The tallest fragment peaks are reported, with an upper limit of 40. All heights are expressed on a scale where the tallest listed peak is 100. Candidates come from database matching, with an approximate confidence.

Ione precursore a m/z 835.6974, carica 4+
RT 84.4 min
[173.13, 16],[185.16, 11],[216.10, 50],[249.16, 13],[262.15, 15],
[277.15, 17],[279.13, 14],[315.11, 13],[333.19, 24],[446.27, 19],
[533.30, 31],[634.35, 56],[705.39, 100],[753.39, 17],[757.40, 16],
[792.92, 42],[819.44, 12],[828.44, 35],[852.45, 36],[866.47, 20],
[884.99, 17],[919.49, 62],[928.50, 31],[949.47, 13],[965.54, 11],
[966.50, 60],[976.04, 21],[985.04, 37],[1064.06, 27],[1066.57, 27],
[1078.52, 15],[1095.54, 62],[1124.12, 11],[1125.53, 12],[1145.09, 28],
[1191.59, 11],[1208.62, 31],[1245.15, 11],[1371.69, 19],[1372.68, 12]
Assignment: VLESKKVVAGGGC[Carbamidomethyl]VEAALSIYLENFATSLASR (prob. 99%)
Modifications: carbamidomethylation on C13
Molecular formula: C147H243N39O47S
Species: Drosophila melanogaster
Neutral mass: 3338.760 Da
Residues the ladder does not order: V1-E15, S31-R32
Fragment matches: a(2) at 185.16; internal IY-CO at 249.16; y(2) at 262.15; internal IY at 277.15; y(3) at 333.19; y(4) at 446.27; y(5) at 533.30; y(6) at 634.35; y(7) at 705.39; b(15) 2+ at 757.40; b(16) 2+ at 792.92; b(17)-H2O 2+ at 819.44; b(17) 2+ at 828.44; y(8) at 852.45; b(18) 2+ at 884.99; b(19)-H2O 2+ at 919.49; b(19) 2+ at 928.50; y(9)-NH3 at 949.47; y(9) at 966.50; b(20)-H2O 2+ at 976.04; b(20) 2+ at 985.04; b(21) 2+ at 1066.57; y(10)-NH3 at 1078.52; y(10) at 1095.54; y(11)-NH3 at 1191.59; y(11) at 1208.62; y(12) at 1371.69

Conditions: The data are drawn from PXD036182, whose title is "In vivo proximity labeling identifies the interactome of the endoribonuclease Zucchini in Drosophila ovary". Species of origin: Drosophila melanogaster. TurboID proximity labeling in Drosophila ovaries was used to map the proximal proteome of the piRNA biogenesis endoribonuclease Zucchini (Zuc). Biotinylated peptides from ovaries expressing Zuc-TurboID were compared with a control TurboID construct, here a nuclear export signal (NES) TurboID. Enzyme used for proteolysis: trypsin. The measurements used Orbitrap Eclipse as the mass spectrometer and HCD for fragmentation.